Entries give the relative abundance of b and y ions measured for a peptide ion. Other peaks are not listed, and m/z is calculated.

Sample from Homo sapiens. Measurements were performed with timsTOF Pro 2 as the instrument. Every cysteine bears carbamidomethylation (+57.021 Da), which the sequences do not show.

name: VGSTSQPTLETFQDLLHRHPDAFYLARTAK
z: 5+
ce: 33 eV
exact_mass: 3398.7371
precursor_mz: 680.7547
peaks:
  560.267: 17  # b6
  626.838: 100  # y11++
  659.420: 86  # y6
  695.367: 66  # y12++
  773.418: 66  # y13++
  871.452: 30  # b9
  1040.589: 39  # y9
  1150.108: 73  # y19++
  1200.632: 14  # y20++
  1372.219: 100  # y23++

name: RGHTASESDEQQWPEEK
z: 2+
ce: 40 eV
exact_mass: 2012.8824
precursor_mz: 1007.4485
peaks:
  502.251: 82  # y4
  523.274: 83  # b5
  688.330: 100  # y5
  1070.450: 86  # b10
  1491.623: 9  # y12

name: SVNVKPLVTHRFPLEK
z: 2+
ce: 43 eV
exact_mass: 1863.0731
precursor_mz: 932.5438
peaks:
  400.219: 77  # b4
  486.292: 71  # y4
  528.314: 94  # b5
  633.361: 100  # y5
  1027.568: 59  # y8
  1336.774: 63  # y11
  1464.869: 21  # y12

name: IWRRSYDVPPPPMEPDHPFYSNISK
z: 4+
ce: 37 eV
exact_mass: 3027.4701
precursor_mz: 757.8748
peaks:
  234.145: 43  # y2
  478.248: 54  # y8++
  489.251: 68  # b7++
  538.785: 100  # b8++
  546.777: 43  # y9++
  548.304: 90  # y5
  587.312: 18  # b9++
  635.838: 48  # b10++
  652.817: 48  # y11++
  717.338: 66  # y12++
  798.411: 25  # b13++
  831.385: 64  # y14++
  858.436: 41  # y7
  862.932: 39  # b14++
  955.488: 76  # y8
  968.972: 47  # b16++
  976.964: 55  # y17++
  977.495: 12  # b7
  1026.498: 44  # y18++
  1037.502: 43  # b17++
  1076.564: 41  # b8
  1092.547: 13  # y9
  1304.627: 26  # y11